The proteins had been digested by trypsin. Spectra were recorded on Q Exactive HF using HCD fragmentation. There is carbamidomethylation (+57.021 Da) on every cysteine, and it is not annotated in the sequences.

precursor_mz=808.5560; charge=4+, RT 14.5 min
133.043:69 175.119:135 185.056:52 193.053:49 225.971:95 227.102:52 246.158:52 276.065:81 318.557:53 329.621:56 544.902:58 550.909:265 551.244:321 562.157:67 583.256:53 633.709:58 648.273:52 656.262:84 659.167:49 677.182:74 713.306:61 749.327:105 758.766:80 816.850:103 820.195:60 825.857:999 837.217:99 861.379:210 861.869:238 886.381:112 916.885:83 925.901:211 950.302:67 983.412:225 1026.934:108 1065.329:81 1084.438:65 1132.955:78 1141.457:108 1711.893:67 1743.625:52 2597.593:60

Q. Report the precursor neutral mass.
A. Neutral mass = 4 × (m/z − 1.00728) = 3230.195 Da.

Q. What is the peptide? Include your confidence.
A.
#1 CDGDNDCLDNSDEAPELCHQHTCPTDR, secure

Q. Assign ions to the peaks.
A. y(1) 175.12, y(5) 648.27, y(6) 749.33, y(7) 886.38, y(10)++ 656.26, y(13)++ 825.86, y(13)+++ 550.91, y(14)++ 861.38, y(15)++ 925.90, y(16)++ 983.41, y(17)++ 1026.93, y(19)++ 1141.46, b(2) 276.07, b(5) 562.16, b(6) 677.18, b(7) 837.22, b(8) 950.30, b(9) 1065.33, y(13)-H2O++ 816.85, y(15)-H2O++ 916.89, y(19)-NH3++ 1132.96, b(6)-H2O 659.17, b(7)-NH3 820.20, a(1) 133.04, internal PE 227.10, y(13)+++ isotope 551.24

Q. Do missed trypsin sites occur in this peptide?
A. Count: 0.

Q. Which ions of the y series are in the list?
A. y1, y5, y6, y7, y10, y13, y14, y15, y16, y17 and y19.